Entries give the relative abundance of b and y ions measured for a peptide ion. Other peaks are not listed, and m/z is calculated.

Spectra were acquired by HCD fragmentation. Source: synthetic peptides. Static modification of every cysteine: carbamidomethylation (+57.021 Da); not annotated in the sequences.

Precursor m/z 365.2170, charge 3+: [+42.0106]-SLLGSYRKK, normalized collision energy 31
  147.113;90 = y1+
  243.134;40 = b2+
  275.208;20 = y2+
  297.690;30 = y4++
  341.206;140 = y5++
  369.716;999 = y6++
  426.259;909 = y7++
  431.309;40 = y3+
  482.801;140 = y8++
  594.372;110 = y4+
  681.404;140 = y5+
  738.426;679 = y6+
  851.510;50 = y7+

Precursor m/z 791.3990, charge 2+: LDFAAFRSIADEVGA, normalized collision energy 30
  147.076;250 = y2+
  229.118;250 = b2+
  246.145;250 = y3+
  376.187;290 = b3+
  447.224;130 = b4+
  518.261;100 = b5+
  604.309;180 = b11++
  665.329;40 = b6+
  668.830;150 = b12++
  821.430;100 = b7+
  908.462;80 = b8+
  917.469;80 = y9+
  1021.547;300 = b9+
  1064.537;170 = y10+
  1092.584;250 = b10+
  1135.574;150 = y11+
  1206.611;120 = y12+
  1207.611;470 = b11+
  1336.653;999 = b12+
  1353.680;50 = y13+
  1435.722;80 = b13+

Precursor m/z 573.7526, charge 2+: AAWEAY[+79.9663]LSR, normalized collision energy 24
  143.081;60 = b2+
  175.119;30 = y1+
  262.151;60 = y2+
  329.161;150 = b3+
  375.235;50 = y3+
  458.203;110 = b4+
  502.716;999 = y7++
  529.241;50 = b5+
  538.234;70 = y8++
  618.265;200 = y4+
  689.302;549 = y5+
  772.270;20 = b6+
  818.344;350 = y6+
  885.354;10 = b7+
  1004.424;140 = y7+

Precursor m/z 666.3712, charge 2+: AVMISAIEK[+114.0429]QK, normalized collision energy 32
  147.113;30 = y1+
  171.113;280 = b2+
  275.171;40 = y2+
  302.153;360 = b3+
  415.237;40 = b4+
  459.256;20 = y7++
  502.269;30 = b5+
  515.798;20 = y8++
  517.309;180 = y3+
  573.307;20 = b6+
  581.318;30 = y9++
  646.352;240 = y4+
  759.436;250 = y5+
  830.473;270 = y6+
  917.505;999 = y7+
  1030.589;310 = y8+
  1161.630;200 = y9+

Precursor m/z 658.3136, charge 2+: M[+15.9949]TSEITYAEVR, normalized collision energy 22
  175.119;90 = y1+
  249.090;789 = b2+
  274.187;170 = y2+
  336.122;90 = b3+
  403.230;150 = y3+
  426.235;10 = y7++
  465.165;320 = b4+
  474.267;290 = y4+
  534.272;20 = y9++
  578.249;310 = b5+
  637.330;390 = y5+
  679.297;110 = b6+
  738.378;999 = y6+
  842.360;40 = b7+
  851.462;490 = y7+
  913.397;30 = b8+
  980.505;320 = y8+
  1042.440;30 = b9+
  1067.537;639 = y9+
  1141.508;20 = b10+
  1168.584;80 = y10+

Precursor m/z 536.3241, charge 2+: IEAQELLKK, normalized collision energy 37
  147.113;220 = y1+
  243.134;999 = b2+
  275.208;450 = y2+
  314.171;100 = b3+
  379.742;20 = y6++
  388.292;300 = y3+
  415.261;100 = y7++
  442.230;420 = b4+
  479.782;60 = y8++
  501.376;240 = y4+
  571.272;170 = b5+
  630.419;230 = y5+
  684.356;60 = b6+
  758.477;130 = y6+
  829.514;749 = y7+
  958.557;390 = y8+

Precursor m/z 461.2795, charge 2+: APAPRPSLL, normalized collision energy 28
  132.102;160 = y1+
  169.097;460 = b2+
  240.134;150 = b3+
  245.186;30 = y2+
  339.190;20 = b7++
  341.716;50 = y6++
  377.235;10 = y7++
  395.732;40 = b8++
  425.761;669 = y8++
  429.271;30 = y4+
  493.288;30 = b5+
  585.372;20 = y5+
  677.373;70 = b7+
  682.425;999 = y6+
  753.462;629 = y7+
  790.457;140 = b8+
  850.515;130 = y8+

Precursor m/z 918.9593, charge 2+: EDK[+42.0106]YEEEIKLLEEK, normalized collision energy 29
  147.113;230 = y1+
  276.155;450 = y2+
  405.198;330 = y3+
  415.182;999 = b3+
  518.282;410 = y4+
  578.246;170 = b4+
  630.340;50 = y10++
  631.366;460 = y5+
  707.288;100 = b5+
  711.872;140 = y11++
  759.461;470 = y6+
  796.924;749 = y12++
  836.331;100 = b6+
  854.438;200 = y13++
  872.545;390 = y7+
  965.373;140 = b7+
  1001.588;370 = y8+
  1078.458;120 = b8+
  1130.630;649 = y9+
  1259.673;819 = y10+
  1319.637;140 = b10+
  1422.736;569 = y11+
  1432.721;150 = b11+
  1561.763;50 = b12+

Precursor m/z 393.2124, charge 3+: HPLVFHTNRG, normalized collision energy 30
  232.140;20 = y2+
  235.119;270 = b2+
  292.649;350 = y5++
  346.183;190 = y3+
  348.203;90 = b3+
  366.183;200 = y6++
  415.717;190 = y7++
  447.231;999 = y4+
  472.259;240 = y8++
  520.785;440 = y9++
  584.290;639 = y5+
  594.340;230 = b5+
  731.358;709 = y6+
  830.427;460 = y7+
  832.446;50 = b7+
  943.511;160 = y8+

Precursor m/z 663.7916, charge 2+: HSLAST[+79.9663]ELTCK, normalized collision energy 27
  147.113;260 = y1+
  225.098;999 = b2+
  307.143;529 = y2+
  338.182;310 = b3+
  408.191;500 = y3+
  409.219;360 = b4+
  521.275;280 = y4+
  650.318;310 = y5+
  806.308;100 = b7+
  919.392;270 = b8+
  989.401;330 = y8+
  1102.485;440 = y9+
  1189.517;539 = y10+

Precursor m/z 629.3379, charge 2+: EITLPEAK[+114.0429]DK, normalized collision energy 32
  147.113;10 = y1+
  243.134;100 = b2+
  344.182;120 = b3+
  401.209;170 = y6++
  457.751;20 = y7++
  504.278;50 = y3+
  575.315;110 = y4+
  704.357;50 = y5+
  801.410;999 = y6+
  914.494;90 = y7+
  1015.542;190 = y8+

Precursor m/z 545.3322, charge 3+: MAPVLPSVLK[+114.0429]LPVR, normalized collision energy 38
  175.119;190 = y1+
  186.124;50 = y3++
  203.085;200 = b2+
  242.666;20 = y4++
  274.187;50 = y2+
  300.138;40 = b3+
  363.735;50 = y5++
  371.240;999 = y3+
  399.206;30 = b4+
  420.277;120 = y6++
  469.811;20 = y7++
  484.324;829 = y4+
  512.290;50 = b5+
  561.853;310 = y9++
  618.395;50 = y10++
  726.462;759 = y5+
  839.546;519 = y6+
  938.615;160 = y7+
  1025.647;250 = y8+
  1122.699;989 = y9+
  1235.783;120 = y10+
  1334.852;20 = y11+

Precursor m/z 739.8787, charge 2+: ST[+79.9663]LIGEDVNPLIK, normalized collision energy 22
  147.113;120 = y1+
  260.197;40 = y2+
  382.137;100 = b3+
  470.334;120 = y4+
  495.221;260 = b4+
  552.243;30 = b5+
  584.377;110 = y5+
  605.856;50 = y11++
  683.445;40 = y6+
  798.472;220 = y7+
  895.381;40 = b8+
  927.515;90 = y8+
  984.536;999 = y9+
  1009.424;40 = b9+
  1097.620;240 = y10+
  1210.704;30 = y11+

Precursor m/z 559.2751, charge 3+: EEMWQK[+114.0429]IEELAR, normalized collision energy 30
  175.119;80 = y1+
  246.156;120 = y2+
  259.092;150 = b2+
  359.240;150 = y3+
  365.708;20 = y6++
  390.133;50 = b3+
  473.708;10 = b6++
  486.777;180 = y7++
  488.283;400 = y4+
  550.807;70 = y8++
  576.212;20 = b4+
  617.325;999 = y5+
  643.846;160 = y9++
  704.271;30 = b5+
  709.366;100 = y10++
  730.409;370 = y6+
  946.409;30 = b6+
  972.547;90 = y7+
  1100.606;40 = y8+